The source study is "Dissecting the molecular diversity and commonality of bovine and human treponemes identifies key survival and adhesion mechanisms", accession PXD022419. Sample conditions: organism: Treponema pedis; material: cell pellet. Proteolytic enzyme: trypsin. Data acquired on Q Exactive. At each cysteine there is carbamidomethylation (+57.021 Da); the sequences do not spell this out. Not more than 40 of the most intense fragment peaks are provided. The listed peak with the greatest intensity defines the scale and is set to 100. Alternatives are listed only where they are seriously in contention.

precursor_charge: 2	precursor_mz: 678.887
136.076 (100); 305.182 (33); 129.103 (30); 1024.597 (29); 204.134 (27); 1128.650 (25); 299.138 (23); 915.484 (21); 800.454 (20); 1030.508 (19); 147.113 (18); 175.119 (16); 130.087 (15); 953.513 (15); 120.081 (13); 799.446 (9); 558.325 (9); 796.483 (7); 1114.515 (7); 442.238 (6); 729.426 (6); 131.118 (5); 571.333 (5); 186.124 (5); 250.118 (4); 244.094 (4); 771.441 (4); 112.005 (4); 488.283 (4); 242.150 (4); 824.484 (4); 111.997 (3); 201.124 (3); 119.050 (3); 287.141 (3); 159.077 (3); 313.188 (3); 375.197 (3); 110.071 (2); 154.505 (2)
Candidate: IDGRPLFPGVTGK (confidence 0.99)
Formula: C62H101N17O17
Intensity explained: 40%
Cleavages seen: 7 of 12
Protein match: Glycine reductase complex proprotein (TPE_0063, S6A2E9)
Precursor neutral mass: 1355.759 Da
Residues the ladder does not order: I1-D2, G3-R4, P5-F7, P8-G9
Labelled peaks:
y3 305.182
y1-H2O 129.103
y2 204.134
y11 1128.650
y1 147.113
y1-NH3 130.087
b9 953.513
imm. F 120.081
b7 799.446
y6 558.325
b4 442.238
y2-H2O 186.124
a2 201.124